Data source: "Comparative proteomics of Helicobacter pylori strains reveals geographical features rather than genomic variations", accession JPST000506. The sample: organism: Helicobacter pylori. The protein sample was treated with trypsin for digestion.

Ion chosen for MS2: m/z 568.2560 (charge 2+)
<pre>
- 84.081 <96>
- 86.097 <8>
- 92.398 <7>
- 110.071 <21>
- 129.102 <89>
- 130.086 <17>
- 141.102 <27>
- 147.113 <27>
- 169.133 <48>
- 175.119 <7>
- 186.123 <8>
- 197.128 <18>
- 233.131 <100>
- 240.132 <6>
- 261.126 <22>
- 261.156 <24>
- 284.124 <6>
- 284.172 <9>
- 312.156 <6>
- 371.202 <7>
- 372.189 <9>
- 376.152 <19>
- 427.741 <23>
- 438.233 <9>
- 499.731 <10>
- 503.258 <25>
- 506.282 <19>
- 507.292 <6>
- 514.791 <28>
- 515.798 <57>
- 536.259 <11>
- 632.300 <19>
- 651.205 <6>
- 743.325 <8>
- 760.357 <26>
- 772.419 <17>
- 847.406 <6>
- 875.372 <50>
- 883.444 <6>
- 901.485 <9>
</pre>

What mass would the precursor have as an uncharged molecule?
First m/z − 1.00728, then × 2: 1134.497 Da.

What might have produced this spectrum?
M[Oxidation]LDQENQNK
Assignment confidence: 99%
Alternatives: none found

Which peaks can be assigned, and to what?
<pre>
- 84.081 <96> immonium K-NH3
- 86.097 <8> immonium L/I
- 92.398 <7> unassigned
- 110.071 <21> unassigned
- 129.102 <89> y1-H2O
- 130.086 <17> y1-NH3
- 141.102 <27> unassigned
- 147.113 <27> y1
- 169.133 <48> unassigned
- 175.119 <7> unassigned
- 186.123 <8> unassigned
- 197.128 <18> b2-CH4SO
- 233.131 <100> a2
- 240.132 <6> unassigned
- 261.126 <22> b2
- 261.156 <24> y2
- 284.124 <6> unassigned
- 284.172 <9> unassigned
- 312.156 <6> b3-CH4SO
- 371.202 <7> y3-H2O
- 372.189 <9> y3-NH3
- 376.152 <19> b3
- 427.741 <23> unassigned
- 438.233 <9> unassigned
- 499.731 <10> unassigned
- 503.258 <25> y4
- 506.282 <19> unassigned
- 507.292 <6> unassigned
- 514.791 <28> unassigned
- 515.798 <57> unassigned
- 536.259 <11> precursor-CH4SO++
- 632.300 <19> y5
- 651.205 <6> unassigned
- 743.325 <8> y6-NH3
- 760.357 <26> y6
- 772.419 <17> unassigned
- 847.406 <6> unassigned
- 875.372 <50> unassigned
- 883.444 <6> unassigned
- 901.485 <9> unassigned
</pre>

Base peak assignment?
You are looking at a2 at m/z 233.131, which corresponds to the first 2 residues (ML), charge 1+, minus CO.